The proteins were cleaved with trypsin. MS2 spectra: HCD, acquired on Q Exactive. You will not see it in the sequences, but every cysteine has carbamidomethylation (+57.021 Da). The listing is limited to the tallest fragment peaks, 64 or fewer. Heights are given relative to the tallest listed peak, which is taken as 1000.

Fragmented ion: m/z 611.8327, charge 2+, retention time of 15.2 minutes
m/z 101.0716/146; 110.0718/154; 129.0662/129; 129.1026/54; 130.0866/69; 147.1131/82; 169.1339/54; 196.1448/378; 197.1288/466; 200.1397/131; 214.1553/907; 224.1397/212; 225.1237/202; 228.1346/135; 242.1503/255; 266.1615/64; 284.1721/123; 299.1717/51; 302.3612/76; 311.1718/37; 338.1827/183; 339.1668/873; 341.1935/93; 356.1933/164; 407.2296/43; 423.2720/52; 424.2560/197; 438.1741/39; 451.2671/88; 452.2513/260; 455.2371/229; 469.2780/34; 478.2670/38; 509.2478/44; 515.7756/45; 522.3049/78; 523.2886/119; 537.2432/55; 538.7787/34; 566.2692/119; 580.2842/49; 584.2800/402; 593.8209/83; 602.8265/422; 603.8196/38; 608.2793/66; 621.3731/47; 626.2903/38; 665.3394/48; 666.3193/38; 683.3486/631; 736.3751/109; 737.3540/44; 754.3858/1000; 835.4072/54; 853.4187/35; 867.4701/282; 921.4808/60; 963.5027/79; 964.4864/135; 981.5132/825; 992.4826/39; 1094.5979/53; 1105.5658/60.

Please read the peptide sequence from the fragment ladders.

The uncharged mass of the precursor at m/z 611.8327 (2+) is 1221.651 Da.

Reading the y ions from the C-terminus, with water plus a proton (19.018) as the start:
y1 147.1131: +128.0953 = K
y2 284.1721: +137.0590 = H
y3 341.1935: +57.0214 = G
y4 455.2371: +114.0436 = N
y5 584.2800: +129.0429 = E
y6 683.3486: +99.0686 = V
y7 754.3858: +71.0372 = A
y8 867.4701: +113.0843 = L/I
y9 981.5132: +114.0431 = N
y10 1094.5979: +113.0847 = L/I
What remains between the final y ion and the whole peptide (MH+)? 128.06 = Q

Beginning at a proton (1.007), read the b ions from the N-terminus:
b2 242.1503: +241.1430 = perhaps L/I + Q (order unknown)
b3 356.1933: +114.0430 = N
b4 469.2780: +113.0847 = L/I

The matched sequence, QINLAVENGHK, has a theoretical mass of 1221.647 Da. The masses do not tell L from I, so that choice is not read from the ladders.

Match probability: 99%
Ions assigned: 101.07 a1 | 110.07 imm H | 129.10 y1-H2O | 130.09 y1-NH3 | 147.11 y1 | 200.14 internal IN-CO | 214.16 a2 | 224.14 b2-H2O | 225.12 b2-NH3 | 228.13 internal IN | 242.15 b2 | 266.16 y2-H2O | 284.17 y2 | 299.17 internal NLA | 338.18 b3-H2O | 339.17 b3-NH3 | 341.19 y3 | 356.19 b3 | 438.17 internal ENGH | 451.27 b4-H2O | 452.25 b4-NH3 | 455.24 y4 | 469.28 b4 | 522.30 b5-H2O | 523.29 b5-NH3 | 538.78 b10²⁺ | 566.27 y5-H2O | 584.28 y5 | 602.83 prec-H2O²⁺ | 621.37 b6-H2O | 665.34 y6-H2O | 666.32 y6-NH3 | 683.35 y6 | 736.38 y7-H2O | 737.35 y7-NH3 | 754.39 y7 | 867.47 y8 | 921.48 b9-H2O | 963.50 y9-H2O | 964.49 y9-NH3 | 981.51 y9 | 1094.60 y10